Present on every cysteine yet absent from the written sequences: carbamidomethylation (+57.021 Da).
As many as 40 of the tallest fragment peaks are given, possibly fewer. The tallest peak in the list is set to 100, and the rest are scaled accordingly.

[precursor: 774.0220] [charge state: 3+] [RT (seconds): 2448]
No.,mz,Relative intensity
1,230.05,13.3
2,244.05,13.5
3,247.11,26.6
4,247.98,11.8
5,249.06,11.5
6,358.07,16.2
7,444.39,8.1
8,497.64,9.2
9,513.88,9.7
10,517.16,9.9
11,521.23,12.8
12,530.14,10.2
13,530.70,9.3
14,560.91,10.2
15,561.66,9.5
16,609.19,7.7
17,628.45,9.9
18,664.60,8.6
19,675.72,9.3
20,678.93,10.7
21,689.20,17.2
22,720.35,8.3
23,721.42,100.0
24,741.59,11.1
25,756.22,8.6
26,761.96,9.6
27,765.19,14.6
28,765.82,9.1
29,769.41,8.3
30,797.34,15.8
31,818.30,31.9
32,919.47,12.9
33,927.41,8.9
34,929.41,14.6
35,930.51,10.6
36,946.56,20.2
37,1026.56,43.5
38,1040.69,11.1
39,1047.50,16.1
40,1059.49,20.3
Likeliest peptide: YIQHMEQELTTQEQEQER
P(correct): 90%
Modifications: none; Calculated mass: 2319.0437 Da; Mass error: +0.2 ppm; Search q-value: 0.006; Protein match: E3 ubiquitin-protein ligase RNF25 (Rnf25, Q9QZR0)
Annotation: b10-H2O(2+) at 628.45; b11-H2O(2+) at 678.93; y5 at 689.20; y6 at 818.30; y7-NH3 at 929.41; y7 at 946.56; y8 at 1047.50; b8 at 1059.49

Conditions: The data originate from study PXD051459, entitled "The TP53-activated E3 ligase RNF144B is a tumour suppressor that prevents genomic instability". Derived from Mus musculus. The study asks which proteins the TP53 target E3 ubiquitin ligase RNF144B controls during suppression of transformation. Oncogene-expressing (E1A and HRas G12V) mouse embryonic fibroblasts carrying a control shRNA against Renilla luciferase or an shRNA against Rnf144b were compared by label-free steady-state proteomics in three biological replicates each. Sample conditions: material: oncogene-expressing (E1A, HRas G12V) mouse embryonic fibroblasts; genotype: control shRNA (Renilla); medium: DMEM with 10% FBS. The digesting enzyme was trypsin. Instrument = Orbitrap Eclipse; fragmentation = HCD. Fragments were measured at unit resolution, so match them within 0.5 m/z.